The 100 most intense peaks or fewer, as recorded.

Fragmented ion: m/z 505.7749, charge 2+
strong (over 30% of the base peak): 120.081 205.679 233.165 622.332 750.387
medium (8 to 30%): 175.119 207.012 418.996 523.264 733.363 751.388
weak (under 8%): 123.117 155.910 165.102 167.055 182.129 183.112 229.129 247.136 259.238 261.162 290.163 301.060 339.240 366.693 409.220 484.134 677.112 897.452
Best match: LFQVNYAR
Chance of being right: 99%
Mods: none
Chemical formula: C47H71N13O12
Monoisotopic mass: 1009.5345 Da
Error: +0.7 ppm
Intensity explained: 55%
Protein match: Proteasome subunit alpha (psmA, Q8U0L6)
Protein's organism: Pyrococcus furiosus
Residues whose order the peaks leave open: Y6-A7
Ions assigned:
120.081,imm F
175.119,y1
229.129,y2-NH3
233.165,a2
261.162,b2
409.220,y3
523.264,y4
622.332,y5
733.363,y6-NH3
750.387,y6
751.388,y6 iso1
897.452,y7

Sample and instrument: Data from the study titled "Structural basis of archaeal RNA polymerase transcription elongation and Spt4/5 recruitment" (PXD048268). Derived from Pyrococcus furiosus. Digestion: trypsin. Acquired on Q Exactive HF.